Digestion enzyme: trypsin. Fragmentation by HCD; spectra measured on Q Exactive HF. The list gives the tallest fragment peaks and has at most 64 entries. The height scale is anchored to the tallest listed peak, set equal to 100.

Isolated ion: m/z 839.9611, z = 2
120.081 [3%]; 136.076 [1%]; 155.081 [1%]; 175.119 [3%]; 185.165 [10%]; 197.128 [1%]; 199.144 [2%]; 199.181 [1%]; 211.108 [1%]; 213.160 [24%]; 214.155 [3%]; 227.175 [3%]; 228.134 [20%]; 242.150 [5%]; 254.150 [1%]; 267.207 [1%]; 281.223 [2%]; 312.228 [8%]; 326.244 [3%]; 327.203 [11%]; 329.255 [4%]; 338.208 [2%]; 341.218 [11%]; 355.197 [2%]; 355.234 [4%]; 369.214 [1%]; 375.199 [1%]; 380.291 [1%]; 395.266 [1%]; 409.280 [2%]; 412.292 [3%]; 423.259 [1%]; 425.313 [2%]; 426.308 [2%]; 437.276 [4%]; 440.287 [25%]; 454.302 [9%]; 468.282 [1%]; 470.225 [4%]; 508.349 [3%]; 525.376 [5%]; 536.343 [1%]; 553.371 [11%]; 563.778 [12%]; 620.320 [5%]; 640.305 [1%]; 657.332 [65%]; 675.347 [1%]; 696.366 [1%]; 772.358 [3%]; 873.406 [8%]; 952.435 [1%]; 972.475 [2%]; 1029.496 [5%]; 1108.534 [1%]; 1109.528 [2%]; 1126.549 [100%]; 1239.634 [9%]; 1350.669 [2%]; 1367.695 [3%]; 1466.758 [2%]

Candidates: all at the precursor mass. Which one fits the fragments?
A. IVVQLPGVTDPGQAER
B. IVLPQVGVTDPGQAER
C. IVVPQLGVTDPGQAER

A, peptide IVVQLPGVTDPGQAER.

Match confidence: 99%
Peak identities: 155.081 is int PG | 175.119 is y1 | 185.165 is a2 | 199.144 is int VV | 213.160 is b2 | 214.155 is int QL-CO | 228.134 is int VQ | 242.150 is int QL | 254.150 is int PGV | 312.228 is b3 | 327.203 is int VVQ | 341.218 is int VQL | 355.197 is int PGVT | 375.199 is y3 | 412.292 is a4 | 423.259 is b4-NH3 | 440.287 is b4 | 470.225 is int PGVTD | 525.376 is a5 | 536.343 is b5-NH3 | 553.371 is b5 | 563.778 is y11^2 | 620.320 is y12^2 | 640.305 is y6-NH3 | 657.332 is y6 | 675.347 is y13-H2O^2 | 772.358 is y7 | 873.406 is y8 | 972.475 is y9 | 1029.496 is y10 | 1108.534 is y11-H2O | 1109.528 is y11-NH3 | 1126.549 is y11 | 1239.634 is y12 | 1350.669 is y13-NH3 | 1367.695 is y13 | 1466.758 is y14